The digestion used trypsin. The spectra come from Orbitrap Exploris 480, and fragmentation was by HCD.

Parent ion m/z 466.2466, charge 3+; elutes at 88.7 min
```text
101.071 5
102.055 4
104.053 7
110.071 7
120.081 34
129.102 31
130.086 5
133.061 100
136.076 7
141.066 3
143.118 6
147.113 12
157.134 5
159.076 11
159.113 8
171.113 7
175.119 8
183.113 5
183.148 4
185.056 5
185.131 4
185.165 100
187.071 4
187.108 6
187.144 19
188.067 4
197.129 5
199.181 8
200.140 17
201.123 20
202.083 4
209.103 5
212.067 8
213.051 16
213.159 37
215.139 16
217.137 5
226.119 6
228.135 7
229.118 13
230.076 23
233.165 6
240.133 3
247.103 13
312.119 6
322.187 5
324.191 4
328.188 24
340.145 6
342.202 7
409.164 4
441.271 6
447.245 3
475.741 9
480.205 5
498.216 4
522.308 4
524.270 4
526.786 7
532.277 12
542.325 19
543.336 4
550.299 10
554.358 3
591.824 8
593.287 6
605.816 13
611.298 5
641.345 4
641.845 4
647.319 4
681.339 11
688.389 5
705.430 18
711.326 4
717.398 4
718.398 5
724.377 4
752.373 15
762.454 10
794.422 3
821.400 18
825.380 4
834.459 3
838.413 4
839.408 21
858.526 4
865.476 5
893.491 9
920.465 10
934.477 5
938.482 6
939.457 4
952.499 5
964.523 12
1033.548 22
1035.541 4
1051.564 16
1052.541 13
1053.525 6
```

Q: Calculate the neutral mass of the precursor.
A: The expression (m/z − 1.00728) × 3 evaluates to 1395.718 Da.

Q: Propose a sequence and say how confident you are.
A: VLDLIAHMASVNN
Confidence: 99%
Next best: -

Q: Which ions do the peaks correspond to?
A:
185.17  a2
133.06  y1
213.16  b2
328.19  b3
230.08  y2-NH3
1033.55  b10-H2O
1051.56  b10
247.10  y2
964.52  b9
762.45  b7
893.49  b8
104.05  imm(M)
342.20  internal-LDL
110.07  imm(H)
340.15  internal-AHM
441.27  b4
322.19  internal-IAH
825.38  y8-H2O
447.25  b8(2+)
554.36  b5

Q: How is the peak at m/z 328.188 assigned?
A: m/z 328.188, ion b3, the first 3 residues (VLD), charge 1+.

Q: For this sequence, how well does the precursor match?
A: Calculated m/z: 466.2466; error: 0.0 ppm.